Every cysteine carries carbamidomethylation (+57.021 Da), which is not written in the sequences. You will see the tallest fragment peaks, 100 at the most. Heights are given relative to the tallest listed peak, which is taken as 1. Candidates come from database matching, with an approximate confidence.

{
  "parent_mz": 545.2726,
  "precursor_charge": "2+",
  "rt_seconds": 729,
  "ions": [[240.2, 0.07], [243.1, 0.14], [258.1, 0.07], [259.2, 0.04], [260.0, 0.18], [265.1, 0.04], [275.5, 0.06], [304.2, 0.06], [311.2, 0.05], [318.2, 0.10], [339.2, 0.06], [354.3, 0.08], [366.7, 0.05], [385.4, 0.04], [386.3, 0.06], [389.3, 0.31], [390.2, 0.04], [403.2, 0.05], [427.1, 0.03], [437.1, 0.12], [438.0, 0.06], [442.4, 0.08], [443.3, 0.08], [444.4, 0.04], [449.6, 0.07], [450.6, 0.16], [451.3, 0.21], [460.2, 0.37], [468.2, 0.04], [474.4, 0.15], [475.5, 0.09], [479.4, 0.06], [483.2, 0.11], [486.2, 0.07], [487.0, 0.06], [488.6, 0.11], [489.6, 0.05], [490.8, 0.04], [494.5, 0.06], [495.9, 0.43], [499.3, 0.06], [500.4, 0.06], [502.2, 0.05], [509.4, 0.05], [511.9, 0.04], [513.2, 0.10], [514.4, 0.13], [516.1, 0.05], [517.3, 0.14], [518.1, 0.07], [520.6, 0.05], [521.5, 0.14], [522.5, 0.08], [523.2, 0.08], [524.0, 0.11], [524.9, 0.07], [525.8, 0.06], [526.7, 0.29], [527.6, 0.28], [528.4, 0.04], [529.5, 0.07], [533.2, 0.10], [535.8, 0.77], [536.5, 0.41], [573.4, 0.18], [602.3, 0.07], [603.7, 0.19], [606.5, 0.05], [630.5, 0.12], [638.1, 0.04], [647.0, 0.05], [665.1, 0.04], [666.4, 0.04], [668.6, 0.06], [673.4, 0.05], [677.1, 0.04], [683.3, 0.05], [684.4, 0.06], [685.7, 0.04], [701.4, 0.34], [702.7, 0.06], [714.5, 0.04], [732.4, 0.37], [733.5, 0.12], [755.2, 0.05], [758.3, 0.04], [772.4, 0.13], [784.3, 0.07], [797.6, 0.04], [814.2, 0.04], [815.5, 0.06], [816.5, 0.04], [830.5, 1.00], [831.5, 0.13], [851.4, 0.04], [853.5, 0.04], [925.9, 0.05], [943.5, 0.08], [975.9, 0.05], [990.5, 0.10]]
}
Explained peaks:
318.2: y3 +GNK
460.2: y5 +AA
573.4: y6 +I
830.5: y8 +EQ
990.5: y9 +C
495.9: y9²⁺
260.0: b2 +VC
517.3: b4 +EQ
630.5: b5 +I
772.4: b7 +AA
943.5: b9 +GN
499.3: b4-H2O
500.4: b4-NH3
243.1: y2-H2O or b2-NH3
389.3: y4 or b3
701.4: y7 or b6
518.1: b4 iso1
831.5: y8 iso1
Best hit: VCEQIAAGNK
Certainty: 99%
Not ruled out: none
Mods: only the fixed ones; Calculated monoisotopic mass: 1088.5284 Da; Error: +2.0 ppm; Bonds covered: 6 of 9

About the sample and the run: Recorded for this sample: organism: Thraustochytrium sp; strain: ATCC 26185; material: cells; treatment: NaCl 0 g/L. The digest was prepared with trypsin. Fragmentation: CID. Fragment masses are of low resolution, good to about 0.5 m/z.